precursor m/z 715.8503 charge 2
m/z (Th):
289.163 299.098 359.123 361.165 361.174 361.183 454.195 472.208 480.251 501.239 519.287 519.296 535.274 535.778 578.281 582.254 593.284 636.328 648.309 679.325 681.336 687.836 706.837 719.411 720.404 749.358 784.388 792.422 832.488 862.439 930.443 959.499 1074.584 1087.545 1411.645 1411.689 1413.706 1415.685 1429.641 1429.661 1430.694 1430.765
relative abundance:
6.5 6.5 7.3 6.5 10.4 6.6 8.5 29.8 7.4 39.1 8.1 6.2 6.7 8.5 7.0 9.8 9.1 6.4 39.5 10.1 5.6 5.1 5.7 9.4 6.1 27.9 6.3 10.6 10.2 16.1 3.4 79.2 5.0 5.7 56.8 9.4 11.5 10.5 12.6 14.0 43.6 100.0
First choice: LDDQPLTFPDNR
Confidence: confident
Modifications: none; Elemental formula: C62H95N17O22; Calculated mass: 1429.6838 Da; Precursor mass error: +1.6 ppm; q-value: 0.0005
Fragment assignments: y2 289.16, b4-H2O 454.20, b4 472.21, y8 2+ 480.25, y4 501.24, y9-H2O 2+ 535.27, y9-NH3 2+ 535.78, y10-NH3 2+ 593.28, y5 648.31, prec-H2O 2+ 706.84, y6 749.36, y7 862.44, b8 930.44, y8 959.50, y9 1087.55, prec 1430.69

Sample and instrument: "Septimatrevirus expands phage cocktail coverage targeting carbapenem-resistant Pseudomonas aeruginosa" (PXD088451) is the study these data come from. Digestion protease: trypsin. Spectra from timsTOF HT.